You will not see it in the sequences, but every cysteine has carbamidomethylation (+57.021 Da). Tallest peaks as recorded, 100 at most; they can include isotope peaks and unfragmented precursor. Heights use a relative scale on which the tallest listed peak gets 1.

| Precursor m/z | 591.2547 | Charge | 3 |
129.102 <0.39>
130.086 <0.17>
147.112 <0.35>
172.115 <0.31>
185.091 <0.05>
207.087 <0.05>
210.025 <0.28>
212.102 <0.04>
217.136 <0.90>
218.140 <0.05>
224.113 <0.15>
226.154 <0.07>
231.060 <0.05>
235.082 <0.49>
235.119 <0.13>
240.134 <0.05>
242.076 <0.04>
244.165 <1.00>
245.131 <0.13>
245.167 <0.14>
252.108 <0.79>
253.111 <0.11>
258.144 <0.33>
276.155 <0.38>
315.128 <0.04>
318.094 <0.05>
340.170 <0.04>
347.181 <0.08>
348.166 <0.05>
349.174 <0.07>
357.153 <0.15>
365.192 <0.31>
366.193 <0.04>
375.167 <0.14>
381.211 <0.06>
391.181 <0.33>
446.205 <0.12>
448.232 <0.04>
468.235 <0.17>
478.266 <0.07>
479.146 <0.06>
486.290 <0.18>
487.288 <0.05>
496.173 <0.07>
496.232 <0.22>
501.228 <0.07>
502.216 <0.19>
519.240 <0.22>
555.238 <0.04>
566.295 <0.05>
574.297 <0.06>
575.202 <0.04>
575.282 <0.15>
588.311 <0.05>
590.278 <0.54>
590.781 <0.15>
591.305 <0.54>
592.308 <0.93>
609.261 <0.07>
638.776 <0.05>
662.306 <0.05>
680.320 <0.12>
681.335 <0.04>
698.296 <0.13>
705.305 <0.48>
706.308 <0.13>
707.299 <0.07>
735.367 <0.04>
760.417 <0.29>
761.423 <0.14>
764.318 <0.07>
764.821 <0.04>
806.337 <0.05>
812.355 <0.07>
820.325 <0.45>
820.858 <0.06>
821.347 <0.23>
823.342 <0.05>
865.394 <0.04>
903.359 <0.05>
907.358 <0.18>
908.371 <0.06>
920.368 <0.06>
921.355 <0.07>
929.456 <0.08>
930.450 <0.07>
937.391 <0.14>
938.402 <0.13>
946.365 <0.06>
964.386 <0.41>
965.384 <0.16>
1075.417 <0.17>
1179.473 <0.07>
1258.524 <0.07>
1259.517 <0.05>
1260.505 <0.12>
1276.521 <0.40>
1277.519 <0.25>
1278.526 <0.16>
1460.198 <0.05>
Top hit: MLNHPSQGSDDAQDEK
Reliability: firm, 99%
Mods: none; Theoretical neutral mass: 1770.7479 Da; Error: -3.2 ppm; Explained intensity: 55%; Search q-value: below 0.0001; Source protein: Peptide transporter PTR2 (PTR2, P32901); Organism: Saccharomyces cerevisiae
Fragment ions: a2 (217.136) | int NH (252.108) | y6 (705.305) | y7 (820.325) | y9 (964.386) | y12 (1276.521) | y1-H2O (129.102) | y2 (276.155) | y1 (147.112) | y3 (391.181) | y2-H2O (258.144) | int LNH (365.192) | y12 iso1 (1277.519) | b4 (496.232) | y4 (519.240) | y4-NH3 (502.216) | y8 (907.358) | y1-NH3 (130.086) | a4 (468.235) | y10-NH3 (1075.417) | y9 iso1 (965.384) | y12 iso2 (1278.526) | int NH-CO (224.113) | b5-H2O (575.282) | y6 iso1 (706.308) | int HP (235.119) | b2 (245.131) | y13-H2O^2 (698.296) | b6 (680.320) | int NH iso1 (253.111) | y14^2 (764.318) | y12-H2O (1258.524) | y15-NH3^2 (812.355) | y13^2 (707.299) | y11 (1179.473) | y4-H2O (501.228) | y9-H2O (946.365) | y15^2 (820.858) | y12-H2O iso1 (1259.517) | int SDD (318.094) | int DD (231.060) | a2 iso1 (218.140) | b6-H2O (662.306) | int PS (185.091) | y14^2 iso1 (764.821) | b8 (865.394) | int DAQ (315.128) | int LNH iso1 (366.193)

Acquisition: Organism of origin: Saccharomyces cerevisiae. Benchmark study testing how statistical analysis affects the detection of differentially abundant proteins in label-free LC-MS/MS. Four samples with a constant yeast tryptic digest background were spiked with six proteins at different known amounts, and each sample was analysed in three acquisitions. This project holds the OpenMS analysis exported to mzTab. The sample: strain: S288c (ATCC 204508); material: tryptic digest of whole cells with spiked-in protein digests; spike-in mixture: sample 1. Digestion of the proteins employed trypsin. Note that the data were acquired on Q Exactive with HCD fragmentation.